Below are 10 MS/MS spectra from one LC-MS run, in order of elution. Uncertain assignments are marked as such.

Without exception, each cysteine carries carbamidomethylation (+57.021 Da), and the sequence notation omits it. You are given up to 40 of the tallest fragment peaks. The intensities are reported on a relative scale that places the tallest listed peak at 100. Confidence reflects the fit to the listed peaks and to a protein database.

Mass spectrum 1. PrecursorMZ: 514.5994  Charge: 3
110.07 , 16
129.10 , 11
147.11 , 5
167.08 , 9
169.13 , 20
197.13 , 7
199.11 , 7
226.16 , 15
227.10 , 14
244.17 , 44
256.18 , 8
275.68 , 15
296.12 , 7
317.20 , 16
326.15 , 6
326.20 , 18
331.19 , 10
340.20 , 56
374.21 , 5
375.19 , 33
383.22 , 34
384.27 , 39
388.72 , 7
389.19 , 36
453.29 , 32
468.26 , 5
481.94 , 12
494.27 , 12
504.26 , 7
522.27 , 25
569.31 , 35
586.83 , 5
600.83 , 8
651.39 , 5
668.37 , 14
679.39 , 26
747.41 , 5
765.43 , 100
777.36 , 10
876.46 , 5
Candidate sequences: {"RVKS[Phospho]PEPVTSHPK": 0.95}
Modifications: phosphorylation on S4; Formula: C64H109N20O22P; Theoretical neutral mass: 1540.7763 Da; Intensity explained: 84%; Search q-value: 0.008
Interpreted peaks:
110.07 , 16 [imm(H)]
129.10 , 11 [y1-H2O+]
147.11 , 5 [y1+]
167.08 , 9 [n/a]
169.13 , 20 [internal PV-CO]
197.13 , 7 [internal PV]
199.11 , 7 [internal PE-CO]
226.16 , 15 [y2-H2O+]
227.10 , 14 [internal PE]
244.17 , 44 [y2+]
256.18 , 8 [b2+]
275.68 , 15 [b5-H3PO4++]
296.12 , 7 [n/a]
317.20 , 16 [n/a]
326.15 , 6 [internal TSH]
326.20 , 18 [n/a]
331.19 , 10 [n/a]
340.20 , 56 [b6-H3PO4++]
374.21 , 5 [y7-H2O++]
375.19 , 33 [n/a]
383.22 , 34 [y7++]
384.27 , 39 [b3+]
388.72 , 7 [b7-H3PO4++]
389.19 , 36 [b6++]
453.29 , 32 [b4-H3PO4+]
468.26 , 5 [y4+]
481.94 , 12 [p-H3PO4+++]
494.27 , 12 [n/a]
504.26 , 7 [n/a]
522.27 , 25 [internal PVTSH]
569.31 , 35 [y5+]
586.83 , 5 [n/a]
600.83 , 8 [b11-H3PO4++]
651.39 , 5 [n/a]
668.37 , 14 [y6+]
679.39 , 26 [b6-H3PO4+]
747.41 , 5 [y7-H2O+]
765.43 , 100 [y7+]
777.36 , 10 [b6+]
876.46 , 5 [y8-H2O+]

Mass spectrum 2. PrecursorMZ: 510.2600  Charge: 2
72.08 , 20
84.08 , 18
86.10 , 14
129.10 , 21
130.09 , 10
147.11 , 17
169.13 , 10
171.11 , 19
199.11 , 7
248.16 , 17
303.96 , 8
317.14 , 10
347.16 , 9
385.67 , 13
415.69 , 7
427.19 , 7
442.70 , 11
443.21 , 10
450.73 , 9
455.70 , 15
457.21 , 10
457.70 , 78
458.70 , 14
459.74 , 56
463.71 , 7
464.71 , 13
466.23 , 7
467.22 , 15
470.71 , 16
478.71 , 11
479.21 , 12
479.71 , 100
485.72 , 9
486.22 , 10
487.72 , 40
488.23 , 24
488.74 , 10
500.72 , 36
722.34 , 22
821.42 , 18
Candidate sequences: {"TPVSEHVTK with a sodium ion in place of a proton (+21.982 Da) (unlocalised)": 0.90}
Interpreted peaks:
72.08 , 20 [imm(V)]
84.08 , 18 [imm(K-NH3)]
86.10 , 14 [n/a]
129.10 , 21 [y1-H2O+]
130.09 , 10 [y1-NH3+]
147.11 , 17 [y1+]
169.13 , 10 [n/a]
171.11 , 19 [a2+]
199.11 , 7 [b2+]
248.16 , 17 [y2+]
303.96 , 8 [n/a]
317.14 , 10 [n/a]
347.16 , 9 [n/a]
385.67 , 13 [n/a]
415.69 , 7 [n/a]
427.19 , 7 [n/a]
442.70 , 11 [n/a]
443.21 , 10 [n/a]
450.73 , 9 [y8-H2O++]
455.70 , 15 [n/a]
457.21 , 10 [n/a]
457.70 , 78 [n/a]
458.70 , 14 [n/a]
459.74 , 56 [y8++]
463.71 , 7 [n/a]
464.71 , 13 [n/a]
466.23 , 7 [n/a]
467.22 , 15 [n/a]
470.71 , 16 [n/a]
478.71 , 11 [n/a]
479.21 , 12 [n/a]
479.71 , 100 [n/a]
485.72 , 9 [n/a]
486.22 , 10 [n/a]
487.72 , 40 [n/a]
488.23 , 24 [n/a]
488.74 , 10 [n/a]
500.72 , 36 [n/a]
722.34 , 22 [y6+]
821.42 , 18 [y7+]

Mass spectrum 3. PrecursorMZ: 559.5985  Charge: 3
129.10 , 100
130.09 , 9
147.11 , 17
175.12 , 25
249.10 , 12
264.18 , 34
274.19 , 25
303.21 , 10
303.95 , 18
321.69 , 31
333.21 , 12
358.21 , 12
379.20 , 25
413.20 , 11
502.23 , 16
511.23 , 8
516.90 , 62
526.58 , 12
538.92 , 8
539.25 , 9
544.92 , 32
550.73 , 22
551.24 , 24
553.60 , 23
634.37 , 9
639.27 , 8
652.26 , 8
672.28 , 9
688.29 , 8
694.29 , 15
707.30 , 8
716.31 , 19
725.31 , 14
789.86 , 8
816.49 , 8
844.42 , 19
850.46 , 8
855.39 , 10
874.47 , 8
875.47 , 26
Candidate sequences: {"VKELTYQTEEDRK with a calcium ion in place of two protons (+37.947 Da); the site is not settled": 0.40, "none of these": 0.60}
Interpreted peaks:
129.10 , 100 [y1-H2O+]
130.09 , 9 [y1-NH3+]
147.11 , 17 [y1+]
175.12 , 25 [n/a]
249.10 , 12 [n/a]
264.18 , 34 [n/a]
274.19 , 25 [n/a]
303.21 , 10 [y2+]
303.95 , 18 [n/a]
321.69 , 31 [n/a]
333.21 , 12 [n/a]
358.21 , 12 [n/a]
379.20 , 25 [n/a]
413.20 , 11 [n/a]
502.23 , 16 [n/a]
511.23 , 8 [n/a]
516.90 , 62 [n/a]
526.58 , 12 [y12+++]
538.92 , 8 [n/a]
539.25 , 9 [n/a]
544.92 , 32 [n/a]
550.73 , 22 [n/a]
551.24 , 24 [n/a]
553.60 , 23 [p-H2O+++]
634.37 , 9 [n/a]
639.27 , 8 [n/a]
652.26 , 8 [n/a]
672.28 , 9 [n/a]
688.29 , 8 [n/a]
694.29 , 15 [n/a]
707.30 , 8 [n/a]
716.31 , 19 [y11-H2O++]
725.31 , 14 [y11++]
789.86 , 8 [n/a]
816.49 , 8 [n/a]
844.42 , 19 [n/a]
850.46 , 8 [n/a]
855.39 , 10 [n/a]
874.47 , 8 [n/a]
875.47 , 26 [n/a]

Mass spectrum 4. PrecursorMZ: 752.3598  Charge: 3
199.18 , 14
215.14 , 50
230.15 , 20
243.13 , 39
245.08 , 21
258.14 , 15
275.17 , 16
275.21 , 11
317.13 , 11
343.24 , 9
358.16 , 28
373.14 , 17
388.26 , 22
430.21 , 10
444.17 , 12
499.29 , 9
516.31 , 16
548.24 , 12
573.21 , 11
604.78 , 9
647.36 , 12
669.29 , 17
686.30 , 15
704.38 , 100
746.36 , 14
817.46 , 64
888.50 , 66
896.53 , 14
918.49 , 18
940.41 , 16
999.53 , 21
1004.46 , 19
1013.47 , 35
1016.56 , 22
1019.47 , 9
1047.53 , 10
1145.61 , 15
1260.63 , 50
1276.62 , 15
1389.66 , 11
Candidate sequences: {"TKLEQQVDDLEGSLEQEKK with a calcium ion in place of two protons (+37.947 Da); the site is not settled": 0.40, "none of these": 0.60}
Interpreted peaks:
199.18 , 14 [n/a]
215.14 , 50 [n/a]
230.15 , 20 [b2+]
243.13 , 39 [n/a]
245.08 , 21 [n/a]
258.14 , 15 [y4-NH3++]
275.17 , 16 [n/a]
275.21 , 11 [y2+]
317.13 , 11 [n/a]
343.24 , 9 [b3+]
358.16 , 28 [internal DLE]
373.14 , 17 [n/a]
388.26 , 22 [n/a]
430.21 , 10 [n/a]
444.17 , 12 [n/a]
499.29 , 9 [n/a]
516.31 , 16 [n/a]
548.24 , 12 [b9++]
573.21 , 11 [n/a]
604.78 , 9 [b10++]
647.36 , 12 [n/a]
669.29 , 17 [b11++]
686.30 , 15 [n/a]
704.38 , 100 [n/a]
746.36 , 14 [p-H2O+++]
817.46 , 64 [n/a]
888.50 , 66 [n/a]
896.53 , 14 [n/a]
918.49 , 18 [y8+]
940.41 , 16 [n/a]
999.53 , 21 [n/a]
1004.46 , 19 [y17-H2O++]
1013.47 , 35 [y17++]
1016.56 , 22 [n/a]
1019.47 , 9 [n/a]
1047.53 , 10 [y9+]
1145.61 , 15 [n/a]
1260.63 , 50 [n/a]
1276.62 , 15 [n/a]
1389.66 , 11 [n/a]

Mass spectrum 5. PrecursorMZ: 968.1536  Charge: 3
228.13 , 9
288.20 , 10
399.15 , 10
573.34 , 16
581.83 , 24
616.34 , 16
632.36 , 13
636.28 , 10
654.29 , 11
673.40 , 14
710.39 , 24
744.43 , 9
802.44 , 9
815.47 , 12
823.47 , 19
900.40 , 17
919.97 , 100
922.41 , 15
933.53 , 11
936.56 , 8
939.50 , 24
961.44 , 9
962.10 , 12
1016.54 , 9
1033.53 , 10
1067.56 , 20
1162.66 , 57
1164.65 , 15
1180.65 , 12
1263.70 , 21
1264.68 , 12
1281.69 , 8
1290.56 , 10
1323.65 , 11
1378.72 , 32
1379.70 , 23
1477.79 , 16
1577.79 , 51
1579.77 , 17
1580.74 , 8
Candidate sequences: {"QSAEMEKANFTSVVDTPEIIHAQQVK isolated at M+2": 0.80, "QSAEMEKAN[Deamidated]FTSVVDTPEIIHAQQVK isolated at M+1": 0.05, "none of these": 0.15}
Interpreted peaks (top candidate):
228.13 , 9 [n/a]
288.20 , 10 [n/a]
399.15 , 10 [b4-NH3+]
573.34 , 16 [y5+]
581.83 , 24 [y10++]
616.34 , 16 [n/a]
632.36 , 13 [y11++]
636.28 , 10 [n/a]
654.29 , 11 [b12-NH3++]
673.40 , 14 [n/a]
710.39 , 24 [y6+]
744.43 , 9 [n/a]
802.44 , 9 [n/a]
815.47 , 12 [n/a]
823.47 , 19 [y7+]
900.40 , 17 [n/a]
919.97 , 100 [n/a]
922.41 , 15 [n/a]
933.53 , 11 [n/a]
936.56 , 8 [y8+]
939.50 , 24 [n/a]
961.44 , 9 [n/a]
962.10 , 12 [n/a]
1016.54 , 9 [n/a]
1033.53 , 10 [n/a]
1067.56 , 20 [n/a]
1162.66 , 57 [y10+]
1164.65 , 15 [n/a]
1180.65 , 12 [n/a]
1263.70 , 21 [y11+]
1264.68 , 12 [n/a]
1281.69 , 8 [n/a]
1290.56 , 10 [n/a]
1323.65 , 11 [n/a]
1378.72 , 32 [y12+]
1379.70 , 23 [n/a]
1477.79 , 16 [y13+]
1577.79 , 51 [n/a]
1579.77 , 17 [n/a]
1580.74 , 8 [n/a]

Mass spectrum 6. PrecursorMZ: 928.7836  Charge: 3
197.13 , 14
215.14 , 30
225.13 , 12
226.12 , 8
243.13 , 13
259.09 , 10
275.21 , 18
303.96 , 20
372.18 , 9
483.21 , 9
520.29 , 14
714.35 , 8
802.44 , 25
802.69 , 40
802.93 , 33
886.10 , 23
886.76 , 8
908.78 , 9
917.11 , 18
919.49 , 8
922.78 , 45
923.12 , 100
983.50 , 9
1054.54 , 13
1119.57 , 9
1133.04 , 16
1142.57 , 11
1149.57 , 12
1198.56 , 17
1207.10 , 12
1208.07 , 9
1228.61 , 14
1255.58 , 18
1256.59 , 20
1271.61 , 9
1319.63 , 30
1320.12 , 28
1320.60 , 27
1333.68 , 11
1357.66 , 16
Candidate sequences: {"ELEEISERLEEAGGATSAQIEMNKK, carrying a sodium ion in place of a proton (+21.982 Da) at an undetermined site": 0.40, "none of these": 0.60}
Interpreted peaks:
197.13 , 14 [n/a]
215.14 , 30 [a2+]
225.13 , 12 [b2-H2O+]
226.12 , 8 [n/a]
243.13 , 13 [b2+]
259.09 , 10 [internal EE]
275.21 , 18 [y2+]
303.96 , 20 [n/a]
372.18 , 9 [b3+]
483.21 , 9 [b4-H2O+]
520.29 , 14 [y4+]
714.35 , 8 [y14++]
802.44 , 25 [n/a]
802.69 , 40 [n/a]
802.93 , 33 [n/a]
886.10 , 23 [n/a]
886.76 , 8 [n/a]
908.78 , 9 [n/a]
917.11 , 18 [n/a]
919.49 , 8 [n/a]
922.78 , 45 [p-H2O+++]
923.12 , 100 [p-NH3+++]
983.50 , 9 [y8+]
1054.54 , 13 [n/a]
1119.57 , 9 [n/a]
1133.04 , 16 [b21++]
1142.57 , 11 [y21++]
1149.57 , 12 [n/a]
1198.56 , 17 [b22++]
1207.10 , 12 [y22++]
1208.07 , 9 [n/a]
1228.61 , 14 [b10+]
1255.58 , 18 [b23++]
1256.59 , 20 [n/a]
1271.61 , 9 [y23++]
1319.63 , 30 [b24++]
1320.12 , 28 [n/a]
1320.60 , 27 [n/a]
1333.68 , 11 [n/a]
1357.66 , 16 [b11+]

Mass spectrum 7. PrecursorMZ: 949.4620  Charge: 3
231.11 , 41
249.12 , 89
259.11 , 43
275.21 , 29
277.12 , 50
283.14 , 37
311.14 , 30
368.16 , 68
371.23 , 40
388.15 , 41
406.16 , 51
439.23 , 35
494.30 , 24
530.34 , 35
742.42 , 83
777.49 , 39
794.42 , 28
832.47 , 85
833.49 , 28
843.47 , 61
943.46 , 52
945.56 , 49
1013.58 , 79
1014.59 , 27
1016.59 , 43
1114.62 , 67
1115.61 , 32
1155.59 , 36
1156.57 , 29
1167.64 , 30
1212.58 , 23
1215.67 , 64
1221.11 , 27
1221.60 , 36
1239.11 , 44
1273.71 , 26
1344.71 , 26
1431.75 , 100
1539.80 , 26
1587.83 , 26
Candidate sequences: {"EFEMSNLQSKIEDEQALGMQLQKK and a sodium ion in place of a proton (+21.982 Da), position not fixed by the fragments": 0.40, "none of these": 0.60}
Interpreted peaks:
231.11 , 41 [n/a]
249.12 , 89 [a2+]
259.11 , 43 [b2-H2O+]
275.21 , 29 [y2+]
277.12 , 50 [b2+]
283.14 , 37 [n/a]
311.14 , 30 [n/a]
368.16 , 68 [n/a]
371.23 , 40 [n/a]
388.15 , 41 [b3-H2O+]
406.16 , 51 [b3+]
439.23 , 35 [n/a]
494.30 , 24 [n/a]
530.34 , 35 [n/a]
742.42 , 83 [n/a]
777.49 , 39 [n/a]
794.42 , 28 [n/a]
832.47 , 85 [y7+]
833.49 , 28 [n/a]
843.47 , 61 [n/a]
943.46 , 52 [p-H2O+++]
945.56 , 49 [y8+]
1013.58 , 79 [n/a]
1014.59 , 27 [n/a]
1016.59 , 43 [y9+]
1114.62 , 67 [n/a]
1115.61 , 32 [n/a]
1155.59 , 36 [y20++]
1156.57 , 29 [n/a]
1167.64 , 30 [n/a]
1212.58 , 23 [y21-NH3++]
1215.67 , 64 [n/a]
1221.11 , 27 [y21++]
1221.60 , 36 [n/a]
1239.11 , 44 [n/a]
1273.71 , 26 [y11+]
1344.71 , 26 [n/a]
1431.75 , 100 [n/a]
1539.80 , 26 [n/a]
1587.83 , 26 [n/a]

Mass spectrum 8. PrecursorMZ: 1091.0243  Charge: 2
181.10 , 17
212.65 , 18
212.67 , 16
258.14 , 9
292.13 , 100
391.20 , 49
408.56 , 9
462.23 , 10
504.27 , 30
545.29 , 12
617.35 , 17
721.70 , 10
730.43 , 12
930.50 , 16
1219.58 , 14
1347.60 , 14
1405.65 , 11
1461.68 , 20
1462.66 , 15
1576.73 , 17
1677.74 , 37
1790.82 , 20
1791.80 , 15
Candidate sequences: {"YQVITN[Deamidated]GGQCEAELIVEEK": 0.65, "YQVITNGGQ[Deamidated]CEAELIVEEK": 0.30}
Interpreted peaks (top candidate):
181.10 , 17 [n/a]
212.65 , 18 [n/a]
212.67 , 16 [n/a]
258.14 , 9 [y2-H2O+]
292.13 , 100 [b2+]
391.20 , 49 [b3+]
408.56 , 9 [n/a]
462.23 , 10 [n/a]
504.27 , 30 [y4+]
545.29 , 12 [n/a]
617.35 , 17 [y5+]
721.70 , 10 [n/a]
730.43 , 12 [y6+]
930.50 , 16 [y8+]
1219.58 , 14 [y10+]
1347.60 , 14 [n/a]
1405.65 , 11 [n/a]
1461.68 , 20 [y13+]
1462.66 , 15 [n/a]
1576.73 , 17 [y14+]
1677.74 , 37 [y15+]
1790.82 , 20 [y16+]
1791.80 , 15 [n/a]

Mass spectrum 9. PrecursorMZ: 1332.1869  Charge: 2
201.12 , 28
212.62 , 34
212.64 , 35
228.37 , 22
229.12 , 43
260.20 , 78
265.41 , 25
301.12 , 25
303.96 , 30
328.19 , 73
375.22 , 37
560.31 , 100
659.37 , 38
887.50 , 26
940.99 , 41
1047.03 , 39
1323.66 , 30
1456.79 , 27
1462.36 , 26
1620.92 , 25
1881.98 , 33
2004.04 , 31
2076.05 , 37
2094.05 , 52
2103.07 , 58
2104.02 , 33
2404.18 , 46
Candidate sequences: {"DLVIEPDVRPAFSSYSVQ[Deamidated]VGQDLK": 0.45, "DLVIEPDVRPAFSSYSVQVGQDLK isolated at M+1": 0.35, "none of these": 0.20}
Interpreted peaks (top candidate):
201.12 , 28 [a2+]
212.62 , 34 [n/a]
212.64 , 35 [n/a]
228.37 , 22 [n/a]
229.12 , 43 [b2+]
260.20 , 78 [y2+]
265.41 , 25 [n/a]
301.12 , 25 [internal GQD]
303.96 , 30 [n/a]
328.19 , 73 [b3+]
375.22 , 37 [y3+]
560.31 , 100 [y5+]
659.37 , 38 [y6+]
887.50 , 26 [n/a]
940.99 , 41 [n/a]
1047.03 , 39 [n/a]
1323.66 , 30 [p-NH3++]
1456.79 , 27 [n/a]
1462.36 , 26 [n/a]
1620.92 , 25 [n/a]
1881.98 , 33 [y17+]
2004.04 , 31 [n/a]
2076.05 , 37 [y19-H2O+]
2094.05 , 52 [y19+]
2103.07 , 58 [n/a]
2104.02 , 33 [b19+]
2404.18 , 46 [b22+]

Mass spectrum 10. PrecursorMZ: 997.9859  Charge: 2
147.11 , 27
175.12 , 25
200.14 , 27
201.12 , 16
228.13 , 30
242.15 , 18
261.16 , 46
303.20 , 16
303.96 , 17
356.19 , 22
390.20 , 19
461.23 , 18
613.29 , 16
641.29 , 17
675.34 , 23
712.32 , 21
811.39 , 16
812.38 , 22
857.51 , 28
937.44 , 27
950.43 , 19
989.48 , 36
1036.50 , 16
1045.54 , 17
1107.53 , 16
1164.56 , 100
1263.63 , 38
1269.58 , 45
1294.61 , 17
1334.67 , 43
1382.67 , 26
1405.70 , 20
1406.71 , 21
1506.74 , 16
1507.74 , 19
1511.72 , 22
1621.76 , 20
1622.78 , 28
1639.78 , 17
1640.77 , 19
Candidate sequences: {"NLQQEISDLTEQIAEGGK plus a sodium ion in place of a proton (+21.982 Da), site not determined": 0.90}
Interpreted peaks:
147.11 , 27 [y1+]
175.12 , 25 [n/a]
200.14 , 27 [a2+]
201.12 , 16 [internal IS]
228.13 , 30 [b2+]
242.15 , 18 [internal LQ]
261.16 , 46 [y3+]
303.20 , 16 [n/a]
303.96 , 17 [n/a]
356.19 , 22 [b3+]
390.20 , 19 [y4+]
461.23 , 18 [y5+]
613.29 , 16 [b5+]
641.29 , 17 [n/a]
675.34 , 23 [n/a]
712.32 , 21 [n/a]
811.39 , 16 [y15-H2O++]
812.38 , 22 [n/a]
857.51 , 28 [n/a]
937.44 , 27 [n/a]
950.43 , 19 [b8+]
989.48 , 36 [p-NH3++]
1036.50 , 16 [n/a]
1045.54 , 17 [y10+]
1107.53 , 16 [n/a]
1164.56 , 100 [b10+]
1263.63 , 38 [n/a]
1269.58 , 45 [y12+]
1294.61 , 17 [n/a]
1334.67 , 43 [n/a]
1382.67 , 26 [y13+]
1405.70 , 20 [n/a]
1406.71 , 21 [n/a]
1506.74 , 16 [n/a]
1507.74 , 19 [n/a]
1511.72 , 22 [y14+]
1621.76 , 20 [y15-H2O+]
1622.78 , 28 [n/a]
1639.78 , 17 [y15+]
1640.77 , 19 [y15+ isotope]

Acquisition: Source species: Mus musculus. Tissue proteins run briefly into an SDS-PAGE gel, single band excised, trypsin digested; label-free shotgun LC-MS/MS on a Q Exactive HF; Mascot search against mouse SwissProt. The digest was prepared with trypsin. Instrument: Q Exactive HF (fragmentation by HCD).